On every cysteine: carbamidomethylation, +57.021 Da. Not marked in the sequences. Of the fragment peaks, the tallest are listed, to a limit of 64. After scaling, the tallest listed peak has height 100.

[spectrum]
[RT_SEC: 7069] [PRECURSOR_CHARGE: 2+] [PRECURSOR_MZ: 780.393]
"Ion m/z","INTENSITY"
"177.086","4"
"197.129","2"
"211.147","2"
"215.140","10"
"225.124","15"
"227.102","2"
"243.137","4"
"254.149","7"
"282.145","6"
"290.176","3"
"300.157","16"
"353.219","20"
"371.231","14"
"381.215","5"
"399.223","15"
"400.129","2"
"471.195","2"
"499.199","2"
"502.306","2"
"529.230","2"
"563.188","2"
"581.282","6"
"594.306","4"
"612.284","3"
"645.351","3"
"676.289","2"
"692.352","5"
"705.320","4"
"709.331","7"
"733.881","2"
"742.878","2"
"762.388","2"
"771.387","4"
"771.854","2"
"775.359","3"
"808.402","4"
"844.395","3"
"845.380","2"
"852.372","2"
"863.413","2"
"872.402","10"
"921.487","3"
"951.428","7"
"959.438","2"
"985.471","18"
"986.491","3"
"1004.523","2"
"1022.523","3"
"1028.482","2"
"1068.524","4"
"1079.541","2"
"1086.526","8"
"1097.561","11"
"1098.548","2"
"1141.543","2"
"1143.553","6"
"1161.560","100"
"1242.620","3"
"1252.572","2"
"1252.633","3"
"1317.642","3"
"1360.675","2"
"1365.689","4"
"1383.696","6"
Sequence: ELGVPIVM[Oxidation]HDYLTG
Estimated confidence: near certain
Not ruled out: n/a
Modifications: oxidation on M8
Calculated mass: 1558.7701 Da
Matched intensity: 69%
Cleavages seen: 9 of 13
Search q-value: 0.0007
Neutral mass: 1558.771 Da
Cleavage: one end was not made by the enzyme
Interpreted peaks: 177.086 is y2; 197.129 is int(VP); 215.140 is a2; 225.124 is b2-H2O; 243.137 is b2; 254.149 is int(GVP); 282.145 is b3-H2O; 290.176 is y3; 300.157 is b3; 371.231 is a4; 381.215 is b4-H2O; 399.223 is b4; 400.129 is int(M[Oxidation]HD); 499.199 is int(VM[Oxidation]HD); 563.188 is int(M[Oxidation]HDY); 581.282 is y10++; 594.306 is int(PIVM[Oxidation]H); 692.352 is b12++; 705.320 is y6; 709.331 is int(PIVM[Oxidation]HD); 733.881 is b13-H2O++; 742.878 is b13++; 771.387 is precursor-H2O++; 852.372 is y7; 951.428 is y8; 1097.561 is y10-CH4SO; 1143.553 is y10-H2O; 1161.560 is y10; 1242.620 is y11-H2O; 1317.642 is y12; 1365.689 is b12-H2O; 1383.696 is b12

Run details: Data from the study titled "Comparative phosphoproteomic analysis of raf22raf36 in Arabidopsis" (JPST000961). organism=Arabidopsis thaliana. Protease: trypsin. Mass spectrometer used: TripleTOF 5600.